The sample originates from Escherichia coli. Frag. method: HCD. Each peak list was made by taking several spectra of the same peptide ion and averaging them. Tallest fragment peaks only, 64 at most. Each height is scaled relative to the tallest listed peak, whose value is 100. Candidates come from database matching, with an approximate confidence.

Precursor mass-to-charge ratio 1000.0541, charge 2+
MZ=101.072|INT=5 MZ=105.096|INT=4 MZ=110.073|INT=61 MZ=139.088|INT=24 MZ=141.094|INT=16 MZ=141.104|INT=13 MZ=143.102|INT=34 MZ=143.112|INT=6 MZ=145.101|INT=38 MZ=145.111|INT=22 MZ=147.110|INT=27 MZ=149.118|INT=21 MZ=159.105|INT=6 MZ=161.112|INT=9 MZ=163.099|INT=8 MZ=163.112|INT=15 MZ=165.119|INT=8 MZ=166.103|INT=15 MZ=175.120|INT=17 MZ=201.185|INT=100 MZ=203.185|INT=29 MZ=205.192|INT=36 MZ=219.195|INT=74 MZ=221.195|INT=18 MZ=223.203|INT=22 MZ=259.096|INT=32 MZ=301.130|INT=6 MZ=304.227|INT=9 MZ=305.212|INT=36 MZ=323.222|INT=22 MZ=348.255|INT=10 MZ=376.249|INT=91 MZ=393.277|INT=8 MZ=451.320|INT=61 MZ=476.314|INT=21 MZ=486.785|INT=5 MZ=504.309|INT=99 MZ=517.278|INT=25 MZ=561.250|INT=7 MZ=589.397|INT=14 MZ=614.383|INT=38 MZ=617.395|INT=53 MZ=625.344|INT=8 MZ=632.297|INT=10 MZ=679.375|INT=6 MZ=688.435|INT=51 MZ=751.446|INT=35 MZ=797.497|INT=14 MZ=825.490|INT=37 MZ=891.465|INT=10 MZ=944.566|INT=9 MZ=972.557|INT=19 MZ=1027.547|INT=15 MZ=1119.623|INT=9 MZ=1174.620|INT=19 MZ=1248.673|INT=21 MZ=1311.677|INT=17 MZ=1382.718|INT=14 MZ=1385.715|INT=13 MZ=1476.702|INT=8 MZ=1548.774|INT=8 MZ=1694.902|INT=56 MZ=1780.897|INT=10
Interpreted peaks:
451.32  y1 +K(+304.21)
614.38  y2 +Y
751.45  y3 +H
1027.55  y5 +FE
1174.62  y6 +F
1311.68  y7 +H
1382.72  y8 +A
376.25  b1 +(+304.21)-A
504.31  b2 +Q
617.40  b3 +I
688.44  b4 +A
825.49  b5 +H
972.56  b6 +F
486.79  b6²⁺
1119.62  b7 +F
1248.67  b8 +E
1385.72  b9 +H
1548.77  b10 +Y
348.26  a1
476.31  a2
589.40  a3
797.50  a5
944.57  a6
301.13  int HY
561.25  int HFFE
101.07  imm. Q
110.07  imm. H
305.21  cleaved tag
Peptide matches:
1. (+304.21)-AQIAHFFEHYK(+304.21), probability 99%
Protein match: Inorganic pyrophosphatase (ppa, P0A7A9); Residues: 133-143; Species: Escherichia coli; Order not fixed by the main ion series: none